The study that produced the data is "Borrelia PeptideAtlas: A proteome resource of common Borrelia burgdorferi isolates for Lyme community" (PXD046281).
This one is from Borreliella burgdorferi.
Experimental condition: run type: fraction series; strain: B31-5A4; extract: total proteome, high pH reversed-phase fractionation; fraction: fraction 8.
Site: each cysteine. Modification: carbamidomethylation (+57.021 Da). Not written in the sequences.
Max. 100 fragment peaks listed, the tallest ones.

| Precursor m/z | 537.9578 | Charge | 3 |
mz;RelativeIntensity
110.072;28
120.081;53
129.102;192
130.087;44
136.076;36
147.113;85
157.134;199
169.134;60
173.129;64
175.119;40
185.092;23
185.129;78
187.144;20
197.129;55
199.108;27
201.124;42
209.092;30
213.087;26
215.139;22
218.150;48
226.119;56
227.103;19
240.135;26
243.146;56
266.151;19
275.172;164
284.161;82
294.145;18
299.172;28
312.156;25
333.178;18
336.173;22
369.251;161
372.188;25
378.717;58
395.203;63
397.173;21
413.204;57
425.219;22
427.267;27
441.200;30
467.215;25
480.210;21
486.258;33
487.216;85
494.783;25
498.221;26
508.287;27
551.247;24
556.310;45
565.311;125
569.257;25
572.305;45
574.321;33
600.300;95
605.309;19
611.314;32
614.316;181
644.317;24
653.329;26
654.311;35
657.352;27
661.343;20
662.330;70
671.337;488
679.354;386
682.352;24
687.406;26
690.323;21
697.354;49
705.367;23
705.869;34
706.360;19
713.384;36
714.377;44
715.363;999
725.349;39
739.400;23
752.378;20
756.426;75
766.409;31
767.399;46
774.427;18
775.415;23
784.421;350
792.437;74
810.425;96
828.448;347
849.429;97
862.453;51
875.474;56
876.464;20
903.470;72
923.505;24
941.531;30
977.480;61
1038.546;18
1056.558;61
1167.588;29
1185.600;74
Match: unidentified
Neutral mass: 1610.852 Da